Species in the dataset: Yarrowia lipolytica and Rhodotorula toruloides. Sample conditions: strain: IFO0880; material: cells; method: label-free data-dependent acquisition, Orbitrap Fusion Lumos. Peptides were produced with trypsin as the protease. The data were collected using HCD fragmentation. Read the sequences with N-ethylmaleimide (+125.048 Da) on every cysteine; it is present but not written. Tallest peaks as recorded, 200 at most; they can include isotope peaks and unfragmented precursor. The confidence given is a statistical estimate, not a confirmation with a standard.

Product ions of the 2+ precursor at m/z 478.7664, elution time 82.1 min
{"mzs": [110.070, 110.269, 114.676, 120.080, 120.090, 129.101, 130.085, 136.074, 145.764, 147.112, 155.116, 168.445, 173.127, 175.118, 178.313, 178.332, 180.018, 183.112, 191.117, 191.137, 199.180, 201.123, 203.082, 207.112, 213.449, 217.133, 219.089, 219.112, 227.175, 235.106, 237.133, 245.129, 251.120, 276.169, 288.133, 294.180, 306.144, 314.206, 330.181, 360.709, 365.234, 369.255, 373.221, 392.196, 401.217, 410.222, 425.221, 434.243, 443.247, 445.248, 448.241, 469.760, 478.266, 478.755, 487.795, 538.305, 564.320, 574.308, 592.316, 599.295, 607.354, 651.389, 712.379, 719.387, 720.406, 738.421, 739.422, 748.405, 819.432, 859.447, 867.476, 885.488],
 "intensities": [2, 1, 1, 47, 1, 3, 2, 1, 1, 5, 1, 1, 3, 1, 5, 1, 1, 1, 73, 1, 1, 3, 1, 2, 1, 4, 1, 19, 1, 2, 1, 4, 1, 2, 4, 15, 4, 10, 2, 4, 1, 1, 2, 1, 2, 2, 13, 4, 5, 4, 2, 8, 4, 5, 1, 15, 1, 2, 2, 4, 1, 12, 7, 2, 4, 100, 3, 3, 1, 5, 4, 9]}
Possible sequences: {"AFSLLMFK": 0.99}
PTMs: none | Precursor mass error: -1.9 ppm | Matched intensity: 83% | Bonds covered: 7 of 7 | Order not shown by the fragments: none
Fragment assignments: y6 at 738.421 | a2 at 191.117 | immonium F at 120.080 | b2 at 219.112 | y4 at 538.305 | y2 at 294.180 | y3 at 425.221 | y5 at 651.389 | internal SLL at 314.206 | y7 at 885.488 | p-H2O 2+ at 469.760 | y1 at 147.112 | y7 2+ at 443.247 | b3 at 306.144 | y6-H2O at 720.406 | internal SLLM at 445.248 | y7-H2O 2+ at 434.243 | y7-H2O at 867.476 | y6-H2O 2+ at 360.709 | b3-H2O at 288.133 | internal SL at 201.123 | y6 iso1 at 739.422 | internal SL-CO at 173.127 | y1-H2O at 129.101 | y1-NH3 at 130.085 | b4-H2O at 401.217 | internal FS at 235.106 | y2-H2O at 276.169 | internal FS-CO at 207.112 | internal LL at 227.175 | internal LMF at 392.196 | internal SL-H2O at 183.112 | internal LL-CO at 199.180